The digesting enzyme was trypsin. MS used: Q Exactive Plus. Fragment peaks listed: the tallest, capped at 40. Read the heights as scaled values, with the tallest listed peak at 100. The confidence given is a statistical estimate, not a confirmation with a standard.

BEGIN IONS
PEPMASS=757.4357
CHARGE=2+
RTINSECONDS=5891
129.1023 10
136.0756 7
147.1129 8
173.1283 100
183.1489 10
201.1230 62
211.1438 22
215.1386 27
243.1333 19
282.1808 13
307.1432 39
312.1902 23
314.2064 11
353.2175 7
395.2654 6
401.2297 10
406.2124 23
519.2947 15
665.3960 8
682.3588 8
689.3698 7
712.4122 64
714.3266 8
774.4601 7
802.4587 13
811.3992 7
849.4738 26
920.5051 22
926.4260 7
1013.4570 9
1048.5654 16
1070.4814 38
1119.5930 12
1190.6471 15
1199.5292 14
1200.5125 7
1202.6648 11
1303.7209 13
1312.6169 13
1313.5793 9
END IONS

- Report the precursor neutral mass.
  1512.857 Da, calculated as (m/z − 1.00728) × 2.

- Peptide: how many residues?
  Length: 14 residues.

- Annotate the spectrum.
  y6	712.4122
y2	215.1386
y7	849.4738
y3	312.1902
y8	920.5051
b2	211.1438
y9	1048.5654
y11	1190.6471
PLA internal	282.1808
b8	802.4587
y12	1303.7209
y10	1119.5930
b11	1202.6648
a2	183.1489
PFR internal	401.2297
b7	665.3960
PLAA internal	353.2175
a8	774.4601
b4	395.2654

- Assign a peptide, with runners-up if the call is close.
  1) LPLAAQAHPFRPPV [high, 99%]